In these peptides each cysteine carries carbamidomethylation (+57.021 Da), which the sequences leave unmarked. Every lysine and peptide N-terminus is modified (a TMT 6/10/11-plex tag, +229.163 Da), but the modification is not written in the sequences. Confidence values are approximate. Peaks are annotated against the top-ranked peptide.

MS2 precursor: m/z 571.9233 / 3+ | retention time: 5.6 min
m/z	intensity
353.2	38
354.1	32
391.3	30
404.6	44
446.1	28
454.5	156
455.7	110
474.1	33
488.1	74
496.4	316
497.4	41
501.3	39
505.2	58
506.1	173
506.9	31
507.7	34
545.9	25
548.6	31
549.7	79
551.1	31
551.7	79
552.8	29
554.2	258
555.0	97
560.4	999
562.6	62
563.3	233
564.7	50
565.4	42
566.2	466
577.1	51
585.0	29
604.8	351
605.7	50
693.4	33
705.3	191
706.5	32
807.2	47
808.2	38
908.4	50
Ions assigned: y3 +TDR 391.3, y4 +D 506.1, y5 +A 577.1, y6 +Q 705.3, y6++ 353.2, b5 807.2, b6 +T 908.4, b9++ +TQA 604.8, b7-H2O++ 496.4, b8-H2O++ 560.4, y8++ or b6++ 454.5, p-H2O+++ 566.2, y4 13C 506.9
Candidate peptides:
  SSCQDTTQADTDR (99%)
Modified residues: only the fixed ones
Formula: C62[13C]4H109N20[15N]O30S
Theoretical neutral mass: 1712.7474 Da
Mass error: +0.4 ppm
Share of listed intensity explained: 63%
Observed mass: 1712.748 Da
Residues the ladder does not order: S1-D5, T11-R13

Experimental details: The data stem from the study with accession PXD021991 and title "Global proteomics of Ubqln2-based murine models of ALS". Species listed for the study: Homo sapiens and Mus musculus. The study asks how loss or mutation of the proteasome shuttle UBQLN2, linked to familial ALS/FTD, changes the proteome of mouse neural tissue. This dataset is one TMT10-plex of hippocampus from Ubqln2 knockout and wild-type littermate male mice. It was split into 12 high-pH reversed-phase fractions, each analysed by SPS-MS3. The sample: material: hippocampus; tmt channels: Ubqln2 knockout and wild type littermates mixed; method: TMT10-plex SPS-MS3, Orbitrap Fusion; fraction: 4. Digestion was done with trypsin. Fragment ions were generated by CID. MS2 resolution: low (0.5 m/z tolerance).